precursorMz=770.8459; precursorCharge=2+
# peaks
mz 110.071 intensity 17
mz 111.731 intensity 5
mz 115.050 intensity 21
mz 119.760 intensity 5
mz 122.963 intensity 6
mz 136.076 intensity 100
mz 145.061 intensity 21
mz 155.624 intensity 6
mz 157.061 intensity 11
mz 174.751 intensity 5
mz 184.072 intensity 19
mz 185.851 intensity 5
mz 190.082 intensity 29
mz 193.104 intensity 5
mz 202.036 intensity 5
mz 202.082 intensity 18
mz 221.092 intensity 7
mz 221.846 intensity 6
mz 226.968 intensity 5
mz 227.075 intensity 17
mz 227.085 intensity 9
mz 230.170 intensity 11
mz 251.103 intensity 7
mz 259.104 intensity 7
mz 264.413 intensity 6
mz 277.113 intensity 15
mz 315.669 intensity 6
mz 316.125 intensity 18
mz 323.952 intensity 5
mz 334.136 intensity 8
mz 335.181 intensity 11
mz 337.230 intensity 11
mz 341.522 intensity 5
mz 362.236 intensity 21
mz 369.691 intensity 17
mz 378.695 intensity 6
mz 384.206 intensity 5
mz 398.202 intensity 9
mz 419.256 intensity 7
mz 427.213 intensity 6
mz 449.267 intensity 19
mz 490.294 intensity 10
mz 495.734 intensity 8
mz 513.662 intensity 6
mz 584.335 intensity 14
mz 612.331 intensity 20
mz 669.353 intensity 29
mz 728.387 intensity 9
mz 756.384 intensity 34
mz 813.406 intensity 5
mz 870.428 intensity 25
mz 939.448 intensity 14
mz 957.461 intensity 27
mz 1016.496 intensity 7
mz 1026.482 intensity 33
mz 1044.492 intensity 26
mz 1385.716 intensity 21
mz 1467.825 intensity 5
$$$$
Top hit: [TMTpro]-GSYGSGGSSYGSGGG (99%)
Theoretical neutral mass: 1539.6762 Da
Precursor error: +0.7 ppm
Explained intensity: 68%
Cleavages seen: 12 of 14
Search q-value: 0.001
Protein: Keratin, type II cytoskeletal 1 (KRT1, P04264)
Measured neutral mass: 1539.677 Da
Cleavage: one end was not made by the enzyme
Order taken from the database: none
Annotated peaks: {"115.050": "y2-H2O+", "136.076": "Y immonium", "145.061": "internal GS", "184.072": "internal GSG-H2O", "190.082": "y3+", "202.082": "internal GSG", "221.092": "internal YG", "251.103": "internal SY", "259.104": "y4-H2O+", "277.113": "y4+", "316.125": "y5-H2O+", "334.136": "y5+", "362.236": "b1+", "449.267": "b2+", "584.335": "a3+", "612.331": "b3+", "669.353": "b4+", "728.387": "a5+", "756.384": "b5+", "813.406": "b6+", "870.428": "b7+", "939.448": "b8-H2O+", "957.461": "b8+", "1016.496": "a9+", "1026.482": "b9-H2O+", "1044.492": "b9+"}

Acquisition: Species: Rattus norvegicus. Sample conditions: material: primary neurons. Proteolysis was carried out with trypsin. Mass spectrometer: Orbitrap Exploris 480. Fragment peaks have been charge-reduced to 1+ wherever their charge could be determined.